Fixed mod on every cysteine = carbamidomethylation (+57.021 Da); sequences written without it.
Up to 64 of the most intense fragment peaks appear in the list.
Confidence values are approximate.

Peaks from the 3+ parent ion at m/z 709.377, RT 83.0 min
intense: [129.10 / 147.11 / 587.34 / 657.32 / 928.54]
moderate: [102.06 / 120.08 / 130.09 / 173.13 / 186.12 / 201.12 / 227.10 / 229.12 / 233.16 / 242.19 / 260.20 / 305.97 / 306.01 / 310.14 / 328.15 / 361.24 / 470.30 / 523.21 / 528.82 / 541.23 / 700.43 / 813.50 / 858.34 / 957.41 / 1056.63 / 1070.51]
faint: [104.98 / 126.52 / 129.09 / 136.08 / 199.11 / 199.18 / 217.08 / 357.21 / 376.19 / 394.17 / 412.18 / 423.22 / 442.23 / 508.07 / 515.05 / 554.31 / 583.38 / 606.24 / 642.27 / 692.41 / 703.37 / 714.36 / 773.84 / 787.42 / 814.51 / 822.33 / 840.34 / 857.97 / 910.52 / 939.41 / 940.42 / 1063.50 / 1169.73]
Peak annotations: 147.11 y(1)+ +K; 260.20 y(2)+ +I; 361.24 y(3)+ +T; 587.34 y(5)+ +PE; 700.43 y(6)+ +L; 813.50 y(7)+ +I; 928.54 y(8)+ +D; 1056.63 y(9)+ +K; 528.82 y(9)++; 1169.73 y(10)+ +L; 857.97 y(15)++; 412.18 b(4)+; 541.23 b(5)+ +E; 642.27 b(6)+ +T; 858.34 b(8)+ +SE; 957.41 b(9)+ +V; 1070.51 b(10)+ +L; 657.32 b(12)++ +KD; 129.10 y(1)-H2O+; 130.09 y(1)-NH3+; 242.19 y(2)-H2O+; 910.52 y(8)-H2O+; 394.17 b(4)-H2O+; 523.21 b(5)-H2O+; 840.34 b(8)-H2O+; 939.41 b(9)-H2O+; 703.37 prec-H2O+++; 186.12 internal GK; 199.11 internal PE-CO; 201.12 internal EV-CO; 217.08 internal SE; 227.10 internal PE; 229.12 internal EV; 310.14 internal PET-H2O; 328.15 internal PET; 357.21 internal LKD; 470.30 internal EVLK; 102.06 immonium E
Sequence: [-17.0265]-QDGKETSEVLKDILPETIK (firm, 99%)
Modifications: cyclisation to pyroglutamate on the N-terminus
Chemical formula: C93H156N22O34
Matched intensity: 83%
Organism: Clostridioides difficile
Measured neutral mass: 2125.109 Da
Order not fixed by the main ion series: Q1-K4, S7-E8, P15-E16

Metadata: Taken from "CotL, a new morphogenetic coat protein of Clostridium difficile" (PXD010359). The origin of the sample is Clostridioides difficile 630. Conditions of this sample: strain: 630; material: spores; extract: total spore proteins, urea 8 M. Proteins were digested with trypsin. Instrument and fragmentation method: Q Exactive HF, HCD.